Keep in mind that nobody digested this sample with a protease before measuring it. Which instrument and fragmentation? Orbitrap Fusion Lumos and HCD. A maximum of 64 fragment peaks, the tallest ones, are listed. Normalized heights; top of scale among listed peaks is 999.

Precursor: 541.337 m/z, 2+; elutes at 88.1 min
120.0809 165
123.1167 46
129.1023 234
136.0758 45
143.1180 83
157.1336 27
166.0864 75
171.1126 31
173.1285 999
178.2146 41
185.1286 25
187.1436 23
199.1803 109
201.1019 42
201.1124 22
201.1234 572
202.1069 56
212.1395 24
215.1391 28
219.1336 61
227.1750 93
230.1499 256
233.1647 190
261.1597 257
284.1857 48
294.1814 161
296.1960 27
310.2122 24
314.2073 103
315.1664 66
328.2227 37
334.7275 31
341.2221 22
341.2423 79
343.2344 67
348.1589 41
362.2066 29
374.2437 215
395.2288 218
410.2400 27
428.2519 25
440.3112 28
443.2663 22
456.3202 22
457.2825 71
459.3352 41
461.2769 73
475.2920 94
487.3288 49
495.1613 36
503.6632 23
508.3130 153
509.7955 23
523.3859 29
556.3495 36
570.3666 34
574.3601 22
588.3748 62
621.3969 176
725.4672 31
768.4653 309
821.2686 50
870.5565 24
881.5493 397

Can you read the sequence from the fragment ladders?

Since the precursor at m/z 541.337 has charge 2+, its neutral mass is 1080.659 Da.

y ladder from the C-terminus, baseline water + proton = 19.018:
y1 166.0864: +147.0686 = F
y2 294.1814: +128.0950 = K
y3 395.2288: +101.0474 = T
y4 508.3130: +113.0842 = L/I
y5 621.3969: +113.0839 = L/I
y6 768.4653: +147.0684 = F
y7 881.5493: +113.0840 = L/I
Step from the last y ion to MH+: 200.12 = a gap, perhaps L/I + S, or T + V

b series from the N-terminal end, starting value H+ (1.007):
b2 201.1234: +200.1161 = a gap, perhaps L/I + S, or T + V
b3 314.2073: +113.0839 = L/I
b4 461.2769: +147.0696 = F
b5 574.3601: +113.0832 = L/I

Putting the steps together: [gap 200.1161]LFLLTKF. This is not a full sequence. Mass does not tell L from I, so L stands for either.

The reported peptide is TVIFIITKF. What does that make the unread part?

TV accounts for the 200.1161 gap (calc. 200.116).
Whole peptide: calculated 1080.658 Da, measured 1080.659.

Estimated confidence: 99%
Ions assigned: 120.08 is imm(F), 166.09 is y1, 173.13 is a2, 187.14 is int(IT-CO), 199.18 is int(II-CO), 201.12 is b2, 212.14 is int(TK-H2O), 215.14 is int(IT), 227.18 is int(II), 230.15 is int(TK), 233.16 is int(IF-CO), 261.16 is int(IF), 294.18 is y2, 296.20 is b3-H2O, 310.21 is int(IIT-H2O), 314.21 is b3, 328.22 is int(IIT), 343.23 is int(ITK), 374.24 is int(IFI), 395.23 is y3, 443.27 is b4-H2O, 456.32 is int(IITK), 461.28 is b4, 475.29 is int(FIIT), 487.33 is int(IFII), 508.31 is y4, 556.35 is b5-H2O, 574.36 is b5, 621.40 is y5, 768.47 is y6, 881.55 is y7